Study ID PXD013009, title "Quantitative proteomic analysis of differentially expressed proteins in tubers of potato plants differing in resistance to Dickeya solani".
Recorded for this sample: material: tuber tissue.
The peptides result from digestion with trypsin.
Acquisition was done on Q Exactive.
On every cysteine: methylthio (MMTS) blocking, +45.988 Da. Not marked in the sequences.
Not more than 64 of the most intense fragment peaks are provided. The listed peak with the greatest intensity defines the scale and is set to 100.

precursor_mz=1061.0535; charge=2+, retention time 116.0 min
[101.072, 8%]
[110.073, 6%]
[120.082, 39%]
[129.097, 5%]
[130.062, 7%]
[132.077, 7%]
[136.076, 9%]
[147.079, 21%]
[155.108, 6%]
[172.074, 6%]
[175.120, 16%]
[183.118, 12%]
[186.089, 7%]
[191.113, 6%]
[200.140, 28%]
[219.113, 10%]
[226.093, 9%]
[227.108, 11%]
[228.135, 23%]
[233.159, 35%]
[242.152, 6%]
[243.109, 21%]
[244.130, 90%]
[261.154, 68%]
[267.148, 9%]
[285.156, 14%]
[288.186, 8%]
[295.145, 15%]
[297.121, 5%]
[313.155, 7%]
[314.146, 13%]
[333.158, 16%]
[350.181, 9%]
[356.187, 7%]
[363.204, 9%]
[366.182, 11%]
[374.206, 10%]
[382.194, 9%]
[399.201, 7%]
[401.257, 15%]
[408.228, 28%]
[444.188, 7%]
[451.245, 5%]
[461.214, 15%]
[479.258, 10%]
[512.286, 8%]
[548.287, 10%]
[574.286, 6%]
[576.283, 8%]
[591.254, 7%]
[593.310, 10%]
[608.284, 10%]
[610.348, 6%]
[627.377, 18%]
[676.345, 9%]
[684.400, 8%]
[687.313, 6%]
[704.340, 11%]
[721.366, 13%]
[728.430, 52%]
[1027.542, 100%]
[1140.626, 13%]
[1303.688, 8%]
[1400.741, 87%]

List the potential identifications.
IFFANQPYLPSDTPELLR
Certainty: 0.99
Other candidates: nothing close

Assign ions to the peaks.
ion	m/z
Imm-Q	101.072
Imm-F	120.082
Imm-Y	136.076
y1	175.120
internal ANQ	314.146
internal FAN	333.158
internal FFA	366.182
internal PYL	374.206
b3	408.228
internal FANQ	461.214
b5-NH3	576.283
b5	593.310
y5	627.377
b6-NH3	704.340
b6	721.366
y6	728.430
y9	1027.542
y10	1140.626
y11	1303.688
y12	1400.741

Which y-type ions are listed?
y1, y5, y6, y9, y10, y11 and y12.